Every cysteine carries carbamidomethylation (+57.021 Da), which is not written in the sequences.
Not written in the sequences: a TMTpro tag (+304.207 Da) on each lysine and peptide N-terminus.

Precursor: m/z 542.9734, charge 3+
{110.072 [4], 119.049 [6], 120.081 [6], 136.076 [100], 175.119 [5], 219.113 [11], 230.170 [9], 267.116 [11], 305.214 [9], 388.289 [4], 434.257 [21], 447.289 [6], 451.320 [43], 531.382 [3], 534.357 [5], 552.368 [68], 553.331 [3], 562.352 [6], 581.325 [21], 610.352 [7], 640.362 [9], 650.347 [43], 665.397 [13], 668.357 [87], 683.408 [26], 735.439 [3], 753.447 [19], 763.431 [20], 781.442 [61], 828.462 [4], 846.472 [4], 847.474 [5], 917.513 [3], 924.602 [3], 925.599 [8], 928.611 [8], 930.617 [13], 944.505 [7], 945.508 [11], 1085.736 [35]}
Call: EFSIYMTK
P(correct): 0.99
Modified residues: only the fixed ones | Elemental formula: C63[13C]14H121N11[15N]4O20S | Monoisotopic mass: 1625.8984 Da | Species: Python bivittatus | Observed mass: 1625.898 Da
Explained peaks: 120.081 (immonium F) | 136.076 (immonium Y) | 305.214 (tag ion) | 434.257 (b1) | 451.320 (y1) | 534.357 (y2-H2O) | 552.368 (y2) | 553.331 (a2) | 581.325 (b2) | 640.362 (a3) | 650.347 (b3-H2O) | 665.397 (y3-H2O) | 668.357 (b3) | 683.408 (y3) | 753.447 (a4) | 763.431 (b4-H2O) | 781.442 (b4) | 828.462 (y4-H2O) | 846.472 (y4) | 944.505 (b5)

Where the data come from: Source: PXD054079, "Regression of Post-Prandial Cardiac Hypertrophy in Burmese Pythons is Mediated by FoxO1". Source organism: Python bivittatus. Conditions of this sample: material: heart ventricle tissue; mixed: pooled feeding timepoints (TMT multiplex). Enzyme used for proteolysis: trypsin. The experiment used Q Exactive HF-X as its mass spectrometer. Peaks come from MaxQuant's processed lists, in which most multiply charged fragments are given as 1+.